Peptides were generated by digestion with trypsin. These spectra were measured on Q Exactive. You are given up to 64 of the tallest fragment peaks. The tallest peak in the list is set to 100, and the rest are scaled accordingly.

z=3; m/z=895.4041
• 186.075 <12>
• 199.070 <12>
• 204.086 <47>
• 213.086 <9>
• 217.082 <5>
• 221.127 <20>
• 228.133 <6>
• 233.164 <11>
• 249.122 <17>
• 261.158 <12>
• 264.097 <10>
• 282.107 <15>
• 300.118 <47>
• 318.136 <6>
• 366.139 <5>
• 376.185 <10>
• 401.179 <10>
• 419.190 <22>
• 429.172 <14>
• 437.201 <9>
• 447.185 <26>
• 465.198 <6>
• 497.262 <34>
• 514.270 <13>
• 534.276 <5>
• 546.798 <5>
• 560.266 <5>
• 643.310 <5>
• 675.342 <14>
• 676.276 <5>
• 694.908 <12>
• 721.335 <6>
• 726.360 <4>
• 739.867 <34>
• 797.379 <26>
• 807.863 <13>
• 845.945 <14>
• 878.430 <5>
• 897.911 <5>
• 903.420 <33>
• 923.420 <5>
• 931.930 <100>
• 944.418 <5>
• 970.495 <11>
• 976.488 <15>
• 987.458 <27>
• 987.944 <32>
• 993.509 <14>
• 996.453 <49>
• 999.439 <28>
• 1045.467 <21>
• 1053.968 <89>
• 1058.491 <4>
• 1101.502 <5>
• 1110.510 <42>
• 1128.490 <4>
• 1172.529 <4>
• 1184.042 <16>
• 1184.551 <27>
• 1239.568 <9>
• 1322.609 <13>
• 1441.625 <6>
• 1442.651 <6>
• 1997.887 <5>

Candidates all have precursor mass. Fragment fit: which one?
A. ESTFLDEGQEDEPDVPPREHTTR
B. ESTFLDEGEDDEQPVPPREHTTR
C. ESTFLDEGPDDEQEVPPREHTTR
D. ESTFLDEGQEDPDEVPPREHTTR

C, which is ESTFLDEGPDDEQEVPPREHTTR. Number of matched b and y ions: 13 for A, 13 for B, 16 for C and 13 for D.

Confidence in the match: 0.99
Ions assigned:
b2-H2O: 199.070
PD internal: 213.086
b2: 217.082
FL-CO internal: 233.164
y4-NH3++: 249.122
FL internal: 261.158
b3-H2O: 300.118
FLD internal: 376.185
a4: 437.201
b4-H2O: 447.185
b4: 465.198
y8++: 497.262
y4: 514.270
y9++: 546.798
b5-H2O: 560.266
y5: 643.310
y11++: 675.342
y12++: 739.867
y13++: 797.379
y15++: 903.420
y16-NH3++: 923.420
y16++: 931.930
y8-NH3: 976.488
y17-H2O++: 987.458
y17-NH3++: 987.944
y8: 993.509
y17++: 996.453
y18++: 1053.968
y19-H2O++: 1101.502
y19++: 1110.510
y20++: 1184.042
y20++ isotope: 1184.551